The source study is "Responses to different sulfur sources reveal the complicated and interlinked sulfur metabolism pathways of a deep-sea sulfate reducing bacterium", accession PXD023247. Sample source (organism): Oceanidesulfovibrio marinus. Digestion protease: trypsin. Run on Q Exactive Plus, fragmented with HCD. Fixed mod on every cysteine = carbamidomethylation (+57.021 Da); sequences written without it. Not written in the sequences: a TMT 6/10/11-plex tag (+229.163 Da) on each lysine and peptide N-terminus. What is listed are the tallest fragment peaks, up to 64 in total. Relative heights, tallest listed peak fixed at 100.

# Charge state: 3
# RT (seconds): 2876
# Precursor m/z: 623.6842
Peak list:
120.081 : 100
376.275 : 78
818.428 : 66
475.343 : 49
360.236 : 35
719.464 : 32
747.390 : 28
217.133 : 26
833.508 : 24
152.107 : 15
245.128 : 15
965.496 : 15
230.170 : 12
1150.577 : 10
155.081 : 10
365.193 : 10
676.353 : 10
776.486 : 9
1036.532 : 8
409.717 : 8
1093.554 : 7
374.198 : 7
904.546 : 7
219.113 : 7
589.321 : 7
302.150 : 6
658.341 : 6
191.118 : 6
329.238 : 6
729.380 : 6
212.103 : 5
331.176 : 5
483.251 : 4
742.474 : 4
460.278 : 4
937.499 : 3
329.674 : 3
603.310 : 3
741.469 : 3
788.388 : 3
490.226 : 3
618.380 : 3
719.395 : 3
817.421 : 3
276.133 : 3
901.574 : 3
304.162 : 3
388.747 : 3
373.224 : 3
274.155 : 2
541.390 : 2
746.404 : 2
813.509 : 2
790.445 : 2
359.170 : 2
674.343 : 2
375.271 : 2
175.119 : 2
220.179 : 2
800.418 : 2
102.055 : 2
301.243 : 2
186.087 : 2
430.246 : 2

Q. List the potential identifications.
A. VMESAAFAGGPFVK, probability 0.99

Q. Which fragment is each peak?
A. {"imm. E": 102.06, "imm. F": 120.08, "int GP": 155.08, "int AGG": 186.09, "int AF-CO": 191.12, "int GGP": 212.10, "int PF-CO": 217.13, "int AF": 219.11, "cleaved tag": 230.17, "int PF": 245.13, "int FAG": 276.13, "a1": 301.24, "int GPF": 302.15, "b1": 329.24, "int GGPF": 359.17, "y4++": 360.24, "y1": 376.28, "y5++": 388.75, "b2": 460.28, "y2": 475.34, "b3": 589.32, "b4-H2O": 658.34, "b4": 676.35, "a5": 719.40, "y4": 719.46, "b5-H2O": 729.38, "b5": 747.39, "y5": 776.49, "b6-H2O": 800.42, "b6": 818.43, "y6": 833.51, "y7": 904.55, "a7": 937.50, "b7": 965.50, "b8": 1036.53, "b9": 1093.55, "b10": 1150.58}

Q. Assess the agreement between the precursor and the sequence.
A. The calculated value is m/z 623.6830, and the resulting error is +1.9 ppm.

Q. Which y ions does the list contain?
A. y1, y2, y4, y5, y6 and y7.